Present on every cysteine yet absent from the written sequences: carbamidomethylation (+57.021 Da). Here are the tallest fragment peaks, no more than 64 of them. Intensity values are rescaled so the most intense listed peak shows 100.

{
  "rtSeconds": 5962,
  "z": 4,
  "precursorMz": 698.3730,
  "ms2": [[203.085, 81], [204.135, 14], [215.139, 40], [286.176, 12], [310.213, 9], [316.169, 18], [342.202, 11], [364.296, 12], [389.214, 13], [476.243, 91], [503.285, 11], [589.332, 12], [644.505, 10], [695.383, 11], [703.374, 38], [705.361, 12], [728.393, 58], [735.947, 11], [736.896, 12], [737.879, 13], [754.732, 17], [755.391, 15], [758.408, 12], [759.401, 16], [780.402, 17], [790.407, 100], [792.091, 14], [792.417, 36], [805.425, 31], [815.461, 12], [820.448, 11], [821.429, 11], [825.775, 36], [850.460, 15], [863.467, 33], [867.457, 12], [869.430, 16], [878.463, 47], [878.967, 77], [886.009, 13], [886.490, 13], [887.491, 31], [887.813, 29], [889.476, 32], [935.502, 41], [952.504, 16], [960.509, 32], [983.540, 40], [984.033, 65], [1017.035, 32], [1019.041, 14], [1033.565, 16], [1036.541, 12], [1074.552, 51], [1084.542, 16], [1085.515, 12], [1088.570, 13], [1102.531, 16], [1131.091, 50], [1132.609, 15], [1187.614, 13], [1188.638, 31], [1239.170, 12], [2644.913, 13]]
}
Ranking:
- MALTLLDYLFHREVQAVSNLSGQGK [firm]
Molecular formula: C124H200N34O37S | Precursor error: +3.4 ppm | Backbone bonds with an ion: 19 of 24 | From protein: Protein BANP (BANP, Q8N9N5) | Position in protein: 251-275 | Order taken from the database: M1-A2, R12-V14, G22-Q23, G24-K25
Fragment ions: y2 at 204.135, y4 at 389.214, y5 at 476.243, y6 at 589.332, y7 at 703.374, y8 at 790.407, y9 at 889.476, y10 at 960.509, y11 at 1088.570, y14²⁺ at 736.896, y15²⁺ at 805.425, y16²⁺ at 878.967, y17²⁺ at 935.502, y18²⁺ at 1017.035, y19²⁺ at 1074.552, y20²⁺ at 1131.091, y21³⁺ at 792.091, y22³⁺ at 825.775, y23³⁺ at 863.467, b2 at 203.085, b3 at 316.169, b7 at 758.408, LT internal at 215.139, ALT internal at 286.176, LLD internal at 342.202

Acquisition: The origin of the sample is Homo sapiens. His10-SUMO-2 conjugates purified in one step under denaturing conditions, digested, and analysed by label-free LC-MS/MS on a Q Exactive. Experimental condition: strain: U2OS; treatment: hydroxyurea; time: 24 h; extract: His10-SUMO-2 conjugate purification (denaturing). Enzymatic digestion was performed using trypsin. The technique used to fragment the peptides was HCD.